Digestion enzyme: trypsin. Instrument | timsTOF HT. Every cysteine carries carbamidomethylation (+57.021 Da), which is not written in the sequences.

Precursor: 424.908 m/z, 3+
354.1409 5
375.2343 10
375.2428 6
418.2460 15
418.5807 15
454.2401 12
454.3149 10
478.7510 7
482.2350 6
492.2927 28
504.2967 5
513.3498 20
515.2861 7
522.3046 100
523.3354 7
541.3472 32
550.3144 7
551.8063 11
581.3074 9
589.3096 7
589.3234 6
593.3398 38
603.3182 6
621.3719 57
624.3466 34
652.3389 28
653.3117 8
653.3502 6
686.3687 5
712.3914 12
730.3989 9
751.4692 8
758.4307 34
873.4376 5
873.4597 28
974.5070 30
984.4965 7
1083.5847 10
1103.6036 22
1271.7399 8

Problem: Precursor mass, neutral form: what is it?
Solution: In daltons, 1271.702, from (m/z − 1.00728) × 3.

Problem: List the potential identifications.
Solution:
  GLKTDHVFISR 0.99

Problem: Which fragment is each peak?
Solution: 354.1409 internal TDH, 375.2343 y_3, 478.7510 y_8-H2O++, 482.2350 internal KTDH, 504.2967 y_4-H2O, 515.2861 b_5, 522.3046 y_4, 551.8063 y_9++, 621.3719 y_5, 624.3466 a_6, 652.3389 b_6, 758.4307 y_6, 873.4597 y_7, 974.5070 y_8

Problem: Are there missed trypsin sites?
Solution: Missed after K3; count 1.

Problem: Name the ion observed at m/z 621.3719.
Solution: mz=621.3719; ion=y_5; description=the last 5 residues (VFISR), charge 1+